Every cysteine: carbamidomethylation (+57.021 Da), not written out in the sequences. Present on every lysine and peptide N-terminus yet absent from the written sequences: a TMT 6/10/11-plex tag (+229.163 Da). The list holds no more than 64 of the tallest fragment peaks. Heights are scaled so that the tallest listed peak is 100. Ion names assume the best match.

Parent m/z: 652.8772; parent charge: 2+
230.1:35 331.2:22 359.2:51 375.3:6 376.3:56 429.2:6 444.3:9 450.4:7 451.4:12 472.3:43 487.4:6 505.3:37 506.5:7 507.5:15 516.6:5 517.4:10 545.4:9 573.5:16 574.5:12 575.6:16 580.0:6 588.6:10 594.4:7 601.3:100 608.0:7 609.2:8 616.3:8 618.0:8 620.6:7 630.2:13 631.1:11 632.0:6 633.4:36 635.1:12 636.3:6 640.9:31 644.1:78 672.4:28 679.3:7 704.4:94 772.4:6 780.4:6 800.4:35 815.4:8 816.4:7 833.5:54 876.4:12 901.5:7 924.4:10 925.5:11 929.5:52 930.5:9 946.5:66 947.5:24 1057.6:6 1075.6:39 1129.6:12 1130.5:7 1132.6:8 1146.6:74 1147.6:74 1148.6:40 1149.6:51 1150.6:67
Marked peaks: 331.2 is a1, 359.2 is b1, 376.3 is y1, 444.3 is a2, 472.3 is b2, 487.4 is y2-H2O, 505.3 is y2, 506.5 is y2 13C, 573.5 is a3, 601.3 is b3, 616.3 is y3-NH3, 633.4 is y3, 644.1 is p-H2O++, 672.4 is b4, 704.4 is y4, 772.4 is a5, 800.4 is b5, 815.4 is y5-H2O, 833.5 is y5, 901.5 is a6, 929.5 is b6, 930.5 is b6 13C, 946.5 is y6, 947.5 is y6 13C
Shortlist:
1. ELEAQEK [likely]
2. EIEAQEK [long shot]
The I/L forms fit the peaks equally well.
Observed mass: 1303.740 Da

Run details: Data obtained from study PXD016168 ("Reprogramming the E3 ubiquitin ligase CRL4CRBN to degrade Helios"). Sample from Homo sapiens. Sample conditions: run type: fraction series; strain: Jurkat; material: cells; health: T-cell acute lymphoblastic leukemia cell line; time: 4 hours; tmt channels: vehicle (DMSO) x3, ALV1 1 µM, ALV2 1 µM; fraction: 4. Protease: trypsin. Instrument and fragmentation method: Orbitrap Fusion Lumos, CID. The fragment scans are low resolution (about ±0.5 m/z).